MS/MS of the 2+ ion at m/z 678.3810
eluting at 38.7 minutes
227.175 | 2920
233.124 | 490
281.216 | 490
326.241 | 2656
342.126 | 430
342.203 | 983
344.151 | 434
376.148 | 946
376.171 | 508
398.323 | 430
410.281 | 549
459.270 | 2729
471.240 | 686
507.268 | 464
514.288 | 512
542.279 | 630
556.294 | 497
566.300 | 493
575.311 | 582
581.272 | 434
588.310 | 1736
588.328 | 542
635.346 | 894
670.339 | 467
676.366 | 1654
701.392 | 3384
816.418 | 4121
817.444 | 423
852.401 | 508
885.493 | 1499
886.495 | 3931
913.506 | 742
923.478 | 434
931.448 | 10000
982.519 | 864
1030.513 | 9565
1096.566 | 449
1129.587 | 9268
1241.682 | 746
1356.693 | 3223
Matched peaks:
mz,ion
227.175,b_2
326.241,b_3
459.270,y_4
556.294,y_10-H2O++
588.310,y_5
701.392,y_6
816.418,y_7
931.448,y_8
1030.513,y_9
1129.587,y_10
Call: ILVVDDIEANVR
Reliability: secure
Not ruled out: none close
Modified residues: none
Formula: C59H102N16O20
Error: +1.3 ppm
Intensity explained: 65%
Cleavages seen: 7 of 11
From protein: Response regulator PleD (pleD, B8GZM2)
Position in protein: 5-16
Protein's organism: Caulobacter vibrioides
Neutral mass: 1354.747 Da
Residues whose order the peaks leave open: A9-R12
Likely also present: ILDEPLTEALSR (2+, m/z 678.87): b_3 342.203, y_5 575.311, y_6 676.366, y_8 886.495

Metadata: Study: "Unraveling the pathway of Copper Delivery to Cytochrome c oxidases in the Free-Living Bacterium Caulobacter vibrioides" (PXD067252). The sample was prepared from Caulobacter vibrioides NA1000. Conditions of this sample: strain: NA1000; material: whole cells. The digesting enzyme was trypsin. Mass spectrometer: timsTOF Pro.